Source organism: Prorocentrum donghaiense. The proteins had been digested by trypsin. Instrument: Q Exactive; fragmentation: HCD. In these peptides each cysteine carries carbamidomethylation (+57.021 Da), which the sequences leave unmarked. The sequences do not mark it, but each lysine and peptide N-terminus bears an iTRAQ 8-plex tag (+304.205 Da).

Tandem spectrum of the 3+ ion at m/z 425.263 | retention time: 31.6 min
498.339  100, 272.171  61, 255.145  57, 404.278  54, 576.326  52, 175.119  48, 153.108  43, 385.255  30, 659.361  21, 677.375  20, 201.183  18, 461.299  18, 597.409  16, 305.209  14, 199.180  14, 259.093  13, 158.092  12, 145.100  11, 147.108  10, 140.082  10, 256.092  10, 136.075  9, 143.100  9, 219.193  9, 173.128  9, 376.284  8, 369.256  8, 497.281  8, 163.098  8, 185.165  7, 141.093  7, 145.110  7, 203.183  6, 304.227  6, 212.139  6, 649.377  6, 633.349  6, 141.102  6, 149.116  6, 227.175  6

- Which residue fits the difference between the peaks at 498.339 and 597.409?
  The difference is 99.070, which corresponds to valine (V), residue mass 99.068.

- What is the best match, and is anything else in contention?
  - VGDTVIIPR | 0.99

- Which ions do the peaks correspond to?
  y1 175.119, y2 272.171, y3 385.255, y4 498.339, y5 597.409, b1 404.278, b2 461.299, b3 576.326, b4 677.375, y1-17 158.092, y2-17 255.145, b4-18 659.361, a1 376.284, a4 649.377, internal II-28 199.180, internal II 227.175

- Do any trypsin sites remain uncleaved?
  Zero missed sites.

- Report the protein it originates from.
  10 kDa heat shock protein, mitochondrial (PCOR1329_LOCUS44054, A0ABN9U0A1, Prorocentrum cordatum), residues 66 to 74; number of other genes with the same peptide: 1.